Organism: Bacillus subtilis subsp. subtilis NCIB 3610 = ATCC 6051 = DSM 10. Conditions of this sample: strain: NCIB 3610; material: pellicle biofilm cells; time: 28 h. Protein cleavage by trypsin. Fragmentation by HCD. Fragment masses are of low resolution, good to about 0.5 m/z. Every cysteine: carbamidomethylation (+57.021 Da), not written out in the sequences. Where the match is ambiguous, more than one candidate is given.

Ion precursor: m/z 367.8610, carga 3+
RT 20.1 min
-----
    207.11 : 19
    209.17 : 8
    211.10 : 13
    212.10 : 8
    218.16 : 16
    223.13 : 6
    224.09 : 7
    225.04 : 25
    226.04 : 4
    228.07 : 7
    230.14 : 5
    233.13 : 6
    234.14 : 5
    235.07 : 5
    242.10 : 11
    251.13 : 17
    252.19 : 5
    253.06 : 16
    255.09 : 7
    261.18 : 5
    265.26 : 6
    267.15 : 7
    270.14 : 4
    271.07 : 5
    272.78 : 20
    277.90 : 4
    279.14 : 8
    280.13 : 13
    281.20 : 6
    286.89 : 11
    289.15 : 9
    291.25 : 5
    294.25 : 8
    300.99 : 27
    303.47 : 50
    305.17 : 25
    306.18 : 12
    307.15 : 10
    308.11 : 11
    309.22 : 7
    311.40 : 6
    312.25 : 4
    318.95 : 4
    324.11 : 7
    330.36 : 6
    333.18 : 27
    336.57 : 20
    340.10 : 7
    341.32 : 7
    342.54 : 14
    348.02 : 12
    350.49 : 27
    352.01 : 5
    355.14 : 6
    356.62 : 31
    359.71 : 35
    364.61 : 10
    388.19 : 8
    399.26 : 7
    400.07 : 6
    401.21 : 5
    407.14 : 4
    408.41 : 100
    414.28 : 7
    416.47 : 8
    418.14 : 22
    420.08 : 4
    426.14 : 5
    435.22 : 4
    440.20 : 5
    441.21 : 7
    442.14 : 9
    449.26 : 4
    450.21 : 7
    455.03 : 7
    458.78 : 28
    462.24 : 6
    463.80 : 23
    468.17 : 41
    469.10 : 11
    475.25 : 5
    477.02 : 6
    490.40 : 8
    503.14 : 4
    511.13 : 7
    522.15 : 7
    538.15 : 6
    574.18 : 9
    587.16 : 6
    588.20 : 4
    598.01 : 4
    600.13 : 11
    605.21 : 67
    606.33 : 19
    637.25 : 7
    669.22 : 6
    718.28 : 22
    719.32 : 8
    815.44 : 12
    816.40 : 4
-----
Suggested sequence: NATPIHYSAK
ID confidence: 99%
Other possibilities: none found
Mods: none
Elemental formula: C49H76N14O15
Error: -0.3 ppm
Intensity explained: 36%
From protein: Toxin YokI (yokI, O31998)
Organism: Bacillus subtilis
Precursor neutral mass: 1100.561 Da
Fragment matches: {"y2": 218.16, "y3": 305.17, "y4": 468.17, "y5": 605.21, "y5²⁺": 303.47, "y6": 718.28, "y6²⁺": 359.71, "y7": 815.44, "y7²⁺": 408.41, "y8²⁺": 458.78, "y4 13C": 469.10, "y5 13C": 606.33, "y6 13C": 719.32, "y7 13C": 816.40}